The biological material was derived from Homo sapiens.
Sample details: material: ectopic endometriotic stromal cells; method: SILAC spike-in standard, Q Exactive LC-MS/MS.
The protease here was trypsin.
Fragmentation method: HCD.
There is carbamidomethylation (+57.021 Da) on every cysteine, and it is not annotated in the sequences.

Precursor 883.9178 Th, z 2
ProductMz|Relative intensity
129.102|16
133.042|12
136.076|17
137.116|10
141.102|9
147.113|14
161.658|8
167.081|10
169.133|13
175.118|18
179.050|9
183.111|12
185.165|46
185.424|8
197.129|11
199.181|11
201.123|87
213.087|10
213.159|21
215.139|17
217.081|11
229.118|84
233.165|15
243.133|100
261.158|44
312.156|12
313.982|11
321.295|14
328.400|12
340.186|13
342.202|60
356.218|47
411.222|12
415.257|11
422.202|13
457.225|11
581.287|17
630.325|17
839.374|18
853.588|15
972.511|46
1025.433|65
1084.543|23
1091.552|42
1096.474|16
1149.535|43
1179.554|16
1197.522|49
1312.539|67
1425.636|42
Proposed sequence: LDILDTAGQ(+0.98)EEFGAMR
Assignment confidence: very strong
Elemental formula: C75H119N19O28S
Calculated monoisotopic mass: 1765.8193 Da
Bond coverage: 9 of 15
Measured neutral mass: 1765.821 Da
Residues the ladder does not order: L1-D2, G8-Q9, F12-M15
What each peak is: a2+ = 201.12 | b2+ = 229.12 | y12+ = 1312.54 | y9+ = 1025.43 | b3+ = 342.20 | y11+ = 1197.52 | y13+ = 1425.64 | y1+ = 175.12 | y7+ = 839.37 | y5+ = 581.29 | y10+ = 1096.47 | internal DT = 217.08